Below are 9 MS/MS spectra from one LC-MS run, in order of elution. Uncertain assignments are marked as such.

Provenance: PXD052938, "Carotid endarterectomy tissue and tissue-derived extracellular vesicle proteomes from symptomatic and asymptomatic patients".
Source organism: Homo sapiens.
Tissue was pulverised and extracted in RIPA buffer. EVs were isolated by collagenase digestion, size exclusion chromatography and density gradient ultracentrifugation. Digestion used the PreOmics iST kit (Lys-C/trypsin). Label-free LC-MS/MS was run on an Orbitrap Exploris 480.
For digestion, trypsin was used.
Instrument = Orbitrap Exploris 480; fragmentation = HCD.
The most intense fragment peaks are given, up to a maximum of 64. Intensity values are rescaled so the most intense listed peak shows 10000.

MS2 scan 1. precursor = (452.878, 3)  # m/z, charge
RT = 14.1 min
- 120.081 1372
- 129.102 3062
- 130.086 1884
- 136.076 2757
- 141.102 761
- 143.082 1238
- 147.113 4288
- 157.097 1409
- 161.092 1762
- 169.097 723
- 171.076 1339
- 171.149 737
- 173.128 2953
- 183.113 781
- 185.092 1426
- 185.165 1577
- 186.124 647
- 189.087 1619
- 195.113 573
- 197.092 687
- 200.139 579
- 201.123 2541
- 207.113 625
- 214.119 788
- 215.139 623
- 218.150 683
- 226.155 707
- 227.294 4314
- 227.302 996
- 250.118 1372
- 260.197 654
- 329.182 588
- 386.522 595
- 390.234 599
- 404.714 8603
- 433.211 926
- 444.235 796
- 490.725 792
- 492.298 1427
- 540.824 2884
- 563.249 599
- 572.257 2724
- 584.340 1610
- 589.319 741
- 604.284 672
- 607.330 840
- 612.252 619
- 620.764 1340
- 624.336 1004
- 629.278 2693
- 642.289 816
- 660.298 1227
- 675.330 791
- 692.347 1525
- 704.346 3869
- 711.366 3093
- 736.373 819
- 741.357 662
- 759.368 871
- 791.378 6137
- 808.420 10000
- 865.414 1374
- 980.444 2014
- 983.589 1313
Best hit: VNYDEENW[Trp->Kynurenin]RK [0.85]
Modifications: oxidation to kynurenine on W8
Elemental formula: C58H85N17O21
Monoisotopic mass: 1355.6106 Da
Organism: Homo sapiens
Order taken from the database: N7-R9
Annotated peaks:
ion	m/z
y1-H2O	129.102
y1-NH3	130.086
imm(Y)	136.076
y1	147.113
a2	186.124
b2-NH3	197.092
b2	214.119
y6^2	433.211
y7^2	490.725
y8-H2O^2	563.249
y8^2	572.257
y4-H2O	589.319
y4	607.330
y9-NH3^2	620.764
y9^2	629.278
y5	736.373
y6	865.414
y7	980.444

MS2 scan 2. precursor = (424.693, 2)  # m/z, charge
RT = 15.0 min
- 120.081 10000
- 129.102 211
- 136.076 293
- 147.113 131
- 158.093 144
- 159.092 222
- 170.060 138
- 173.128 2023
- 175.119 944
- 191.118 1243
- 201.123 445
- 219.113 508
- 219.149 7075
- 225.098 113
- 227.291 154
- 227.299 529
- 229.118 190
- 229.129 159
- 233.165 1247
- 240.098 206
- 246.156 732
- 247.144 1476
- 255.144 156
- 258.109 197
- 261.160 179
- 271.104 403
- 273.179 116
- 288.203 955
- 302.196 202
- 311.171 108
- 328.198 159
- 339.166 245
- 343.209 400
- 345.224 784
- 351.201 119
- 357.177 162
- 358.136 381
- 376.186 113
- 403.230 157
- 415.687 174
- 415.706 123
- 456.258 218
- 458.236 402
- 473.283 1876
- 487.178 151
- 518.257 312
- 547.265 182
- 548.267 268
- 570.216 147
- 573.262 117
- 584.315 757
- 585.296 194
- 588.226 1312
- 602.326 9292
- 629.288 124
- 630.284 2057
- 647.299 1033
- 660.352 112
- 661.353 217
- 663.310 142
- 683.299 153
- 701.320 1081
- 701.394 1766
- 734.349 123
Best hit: FLTESHD [0.85]
Modifications: none
Elemental formula: C37H53N9O14
Monoisotopic mass: 847.3712 Da
Organism: Homo sapiens
Order taken from the database: F1-L2, H6-D7
Annotated peaks:
ion	m/z
imm(F)	120.081
a2	233.165
b2	261.160
y2	271.104
y3	358.136
precursor-H2O^2	415.687
y4	487.178
y5-H2O	570.216
y5	588.226
y6-H2O	683.299

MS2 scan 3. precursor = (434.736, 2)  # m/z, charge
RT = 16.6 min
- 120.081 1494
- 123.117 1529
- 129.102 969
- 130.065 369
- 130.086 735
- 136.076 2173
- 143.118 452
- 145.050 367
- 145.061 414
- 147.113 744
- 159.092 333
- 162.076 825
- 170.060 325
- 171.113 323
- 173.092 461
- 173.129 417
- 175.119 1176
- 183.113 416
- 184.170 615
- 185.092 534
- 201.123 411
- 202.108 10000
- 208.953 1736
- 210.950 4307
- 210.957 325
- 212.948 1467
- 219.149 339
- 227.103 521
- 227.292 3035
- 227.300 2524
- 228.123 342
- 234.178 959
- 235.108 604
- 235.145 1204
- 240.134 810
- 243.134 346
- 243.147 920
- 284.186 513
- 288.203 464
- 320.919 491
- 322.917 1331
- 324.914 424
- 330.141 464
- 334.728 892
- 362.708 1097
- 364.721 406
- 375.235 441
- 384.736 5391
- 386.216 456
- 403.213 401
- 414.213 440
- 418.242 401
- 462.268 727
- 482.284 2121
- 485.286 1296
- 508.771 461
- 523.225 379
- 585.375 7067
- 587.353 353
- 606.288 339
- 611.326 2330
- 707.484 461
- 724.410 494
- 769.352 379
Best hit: GSLEGHLR [0.75]
Annotated peaks:
ion	m/z
b2	145.061
y1	175.119
b3-H2O	240.134
y2	288.203
y6^2	362.708
y4	482.284
y5	611.326
y6	724.410

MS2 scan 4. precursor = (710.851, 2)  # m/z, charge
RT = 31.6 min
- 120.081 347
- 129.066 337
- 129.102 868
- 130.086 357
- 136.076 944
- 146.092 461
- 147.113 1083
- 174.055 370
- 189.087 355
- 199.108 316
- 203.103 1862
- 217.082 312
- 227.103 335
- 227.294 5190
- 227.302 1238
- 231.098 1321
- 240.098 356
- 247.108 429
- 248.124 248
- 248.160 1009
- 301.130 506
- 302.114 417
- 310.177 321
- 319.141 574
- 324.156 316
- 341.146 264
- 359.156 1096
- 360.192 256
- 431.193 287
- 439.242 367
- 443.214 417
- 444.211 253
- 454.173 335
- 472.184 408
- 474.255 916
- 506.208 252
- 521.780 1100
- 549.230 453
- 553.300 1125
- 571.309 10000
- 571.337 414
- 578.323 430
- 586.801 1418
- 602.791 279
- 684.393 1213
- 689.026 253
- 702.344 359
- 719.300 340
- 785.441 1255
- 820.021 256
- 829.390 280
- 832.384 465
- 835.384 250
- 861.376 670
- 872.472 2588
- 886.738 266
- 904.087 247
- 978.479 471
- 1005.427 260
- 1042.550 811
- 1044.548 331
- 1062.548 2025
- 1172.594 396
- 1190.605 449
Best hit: TEQW[Trp->Kynurenin]STLPPETK [0.90]
Modifications: oxidation to kynurenine on W4
Elemental formula: C62H97N15O23
Monoisotopic mass: 1419.6882 Da
Order taken from the database: T1-E2, P9-E10
Annotated peaks:
ion	m/z
y1-H2O	129.102
y1-NH3	130.086
y1	147.113
internal ST	189.087
internal PE-CO	199.108
a2	203.103
internal PE	227.103
b2	231.098
y2	248.160
internal QW[Trp->Kynurenin]	319.141
internal PPE	324.156
b3-H2O	341.146
b3	359.156
y4	474.255
b4	549.230
y5-H2O	553.300
y5	571.309
y10-H2O^2	586.801
y6	684.393
precursor-NH3^2	702.344
b6-H2O	719.300
y7	785.441
b7-H2O	832.384
y8	872.472
y9	1062.548
y10-H2O	1172.594
y10	1190.605

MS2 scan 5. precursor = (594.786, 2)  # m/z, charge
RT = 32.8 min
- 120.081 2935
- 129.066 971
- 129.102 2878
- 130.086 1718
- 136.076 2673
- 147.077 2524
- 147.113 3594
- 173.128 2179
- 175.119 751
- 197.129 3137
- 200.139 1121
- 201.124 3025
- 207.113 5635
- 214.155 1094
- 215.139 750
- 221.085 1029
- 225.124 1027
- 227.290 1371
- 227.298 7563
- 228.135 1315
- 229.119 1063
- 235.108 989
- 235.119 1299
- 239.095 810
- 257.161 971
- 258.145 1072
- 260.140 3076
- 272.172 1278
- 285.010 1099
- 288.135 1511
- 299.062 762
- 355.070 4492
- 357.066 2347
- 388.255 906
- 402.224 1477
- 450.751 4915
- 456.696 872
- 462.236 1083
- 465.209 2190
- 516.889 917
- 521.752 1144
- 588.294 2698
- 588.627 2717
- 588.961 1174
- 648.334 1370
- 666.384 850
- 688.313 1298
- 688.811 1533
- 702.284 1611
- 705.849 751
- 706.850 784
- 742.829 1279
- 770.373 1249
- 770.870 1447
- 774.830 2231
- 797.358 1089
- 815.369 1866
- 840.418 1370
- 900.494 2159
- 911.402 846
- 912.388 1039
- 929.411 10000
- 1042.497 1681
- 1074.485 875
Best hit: FDHTNSLNIAG [0.70]
Annotated peaks:
ion	m/z
imm(F)	120.081
y2-H2O	129.066
y2	147.077
a2	235.108
b8-NH3^2	456.696
b8^2	465.209
b9^2	521.752
b6	702.284
b7-H2O	797.358
b7	815.369
b8-H2O	911.402
b8-NH3	912.388
b8	929.411
b9	1042.497

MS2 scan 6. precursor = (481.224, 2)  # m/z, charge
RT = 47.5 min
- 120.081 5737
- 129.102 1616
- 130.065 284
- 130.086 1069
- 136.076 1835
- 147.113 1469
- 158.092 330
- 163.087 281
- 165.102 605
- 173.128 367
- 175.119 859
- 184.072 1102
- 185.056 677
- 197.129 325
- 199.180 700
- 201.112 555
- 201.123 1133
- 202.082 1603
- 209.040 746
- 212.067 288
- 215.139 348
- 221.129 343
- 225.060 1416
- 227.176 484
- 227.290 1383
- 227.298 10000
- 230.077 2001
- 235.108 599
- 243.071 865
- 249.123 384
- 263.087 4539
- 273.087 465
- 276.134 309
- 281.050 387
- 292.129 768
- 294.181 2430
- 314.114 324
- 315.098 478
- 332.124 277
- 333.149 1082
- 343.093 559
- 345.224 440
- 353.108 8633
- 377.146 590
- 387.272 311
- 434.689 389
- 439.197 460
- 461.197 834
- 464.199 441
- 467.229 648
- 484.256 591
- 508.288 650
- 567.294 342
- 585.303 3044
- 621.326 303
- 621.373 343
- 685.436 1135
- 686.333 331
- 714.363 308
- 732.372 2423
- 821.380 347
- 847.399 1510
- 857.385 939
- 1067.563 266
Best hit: NDFTW[Trp->Kynurenin]FK [0.90]
Modifications: oxidation to kynurenine on W5
Elemental formula: C46H60N10O13
Monoisotopic mass: 960.4341 Da
Organism: Homo sapiens
Order taken from the database: none
Annotated peaks:
ion	m/z
imm(F)	120.081
y1-H2O	129.102
y1-NH3	130.086
y1	147.113
a2	202.082
b2-H2O	212.067
b2	230.077
y2	294.181
b3	377.146
internal FTW[Trp->Kynurenin]	439.197
y3-NH3	467.229
y3	484.256
y4-H2O	567.294
y4	585.303
y5-H2O	714.363
y5	732.372
y6	847.399

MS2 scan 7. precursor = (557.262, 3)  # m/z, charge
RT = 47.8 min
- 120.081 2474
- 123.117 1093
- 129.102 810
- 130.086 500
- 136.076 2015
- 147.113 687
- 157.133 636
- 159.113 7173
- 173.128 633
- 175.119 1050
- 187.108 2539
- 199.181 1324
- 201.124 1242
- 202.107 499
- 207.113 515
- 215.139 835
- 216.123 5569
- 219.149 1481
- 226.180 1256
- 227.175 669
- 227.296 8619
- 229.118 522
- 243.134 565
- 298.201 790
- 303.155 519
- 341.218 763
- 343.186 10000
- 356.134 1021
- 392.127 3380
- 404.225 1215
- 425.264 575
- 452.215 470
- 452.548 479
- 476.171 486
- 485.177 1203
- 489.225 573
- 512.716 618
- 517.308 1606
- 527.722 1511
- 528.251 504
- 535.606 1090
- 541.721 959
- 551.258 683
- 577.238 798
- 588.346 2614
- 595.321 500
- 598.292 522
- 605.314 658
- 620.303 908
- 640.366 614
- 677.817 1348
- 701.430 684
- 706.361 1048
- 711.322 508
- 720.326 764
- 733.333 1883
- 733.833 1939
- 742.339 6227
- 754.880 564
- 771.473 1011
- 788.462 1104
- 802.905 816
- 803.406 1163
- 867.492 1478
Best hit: SVEDAQDVSLALTQR and a calcium ion in place of two protons (+37.947 Da), position not fixed by the fragments [0.90]
Organism: Homo sapiens
Annotated peaks:
ion	m/z
a2	159.113
y1	175.119
b2	187.108
y3	404.225
y12^3	452.215
y12^3 13C	452.548
y4	517.308
y14^3	528.251
precursor-H2O^3	551.258
y5	588.346
y11^2	620.303
y12^2	677.817
y6	701.430
y13-H2O^2	733.333
y13-H2O^2 13C	733.833
y13^2	742.339
y7	788.462

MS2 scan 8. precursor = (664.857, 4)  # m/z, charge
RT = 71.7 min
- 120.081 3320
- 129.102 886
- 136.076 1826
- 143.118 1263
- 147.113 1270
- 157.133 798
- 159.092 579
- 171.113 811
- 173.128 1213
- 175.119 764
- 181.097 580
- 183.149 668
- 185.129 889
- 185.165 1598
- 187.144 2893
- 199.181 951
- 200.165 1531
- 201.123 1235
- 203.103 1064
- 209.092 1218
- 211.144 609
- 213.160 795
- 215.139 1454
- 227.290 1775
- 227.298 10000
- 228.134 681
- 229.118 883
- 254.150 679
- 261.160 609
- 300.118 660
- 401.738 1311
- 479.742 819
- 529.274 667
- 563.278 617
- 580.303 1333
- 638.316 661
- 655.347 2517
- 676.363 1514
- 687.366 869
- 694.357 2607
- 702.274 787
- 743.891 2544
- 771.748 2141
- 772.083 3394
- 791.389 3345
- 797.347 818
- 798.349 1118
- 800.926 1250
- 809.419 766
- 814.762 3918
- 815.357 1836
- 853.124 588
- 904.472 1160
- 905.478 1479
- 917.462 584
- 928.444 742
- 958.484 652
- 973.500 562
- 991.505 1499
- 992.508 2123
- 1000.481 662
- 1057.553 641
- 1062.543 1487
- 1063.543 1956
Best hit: unassigned

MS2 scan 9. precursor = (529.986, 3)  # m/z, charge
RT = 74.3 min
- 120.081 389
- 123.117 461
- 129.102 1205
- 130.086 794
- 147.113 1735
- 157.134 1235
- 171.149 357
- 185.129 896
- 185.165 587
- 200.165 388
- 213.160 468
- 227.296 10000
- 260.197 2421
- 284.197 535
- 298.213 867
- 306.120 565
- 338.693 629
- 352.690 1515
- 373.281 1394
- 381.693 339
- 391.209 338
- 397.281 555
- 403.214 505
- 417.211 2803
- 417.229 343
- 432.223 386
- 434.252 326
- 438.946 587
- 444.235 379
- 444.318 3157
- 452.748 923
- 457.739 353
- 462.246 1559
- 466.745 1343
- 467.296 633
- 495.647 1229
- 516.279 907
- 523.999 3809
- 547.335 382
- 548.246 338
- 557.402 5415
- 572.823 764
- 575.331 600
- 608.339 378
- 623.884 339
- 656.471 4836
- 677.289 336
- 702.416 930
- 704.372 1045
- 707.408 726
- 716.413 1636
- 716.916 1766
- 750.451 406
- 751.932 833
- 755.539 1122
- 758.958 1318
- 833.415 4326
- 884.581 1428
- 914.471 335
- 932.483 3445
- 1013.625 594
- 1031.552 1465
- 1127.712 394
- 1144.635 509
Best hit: ALT[Dehydrated]GHLEEVVLALLK [0.85]
Modifications: dehydration on T3
Elemental formula: C74H126N18O20
Monoisotopic mass: 1586.9396 Da
Organism: Homo sapiens
Order taken from the database: T3-H5
Annotated peaks:
ion	m/z
y1-H2O	129.102
y1-NH3	130.086
y1	147.113
a2	157.134
b2	185.129
internal VL-CO	185.165
internal VL	213.160
y2	260.197
internal VLA	284.197
internal LAL	298.213
b7^2	352.690
y3	373.281
internal LT[Dehydrated]GH	391.209
internal VLAL	397.281
b8^2	417.211
a5	434.252
b5-H2O	444.235
y4	444.318
b9-H2O^2	457.739
b5	462.246
b9^2	466.745
b10^2	516.279
a6	547.335
y5	557.402
b11^2	572.823
b6	575.331
b12^2	608.339
y6	656.471
y13^2	702.416
b7	704.372
y14-NH3^2	750.451
y7	755.539
y14^2	758.958
b8	833.415
y8	884.581
b9-H2O	914.471
b9	932.483
y9	1013.625
b10	1031.552
b11	1144.635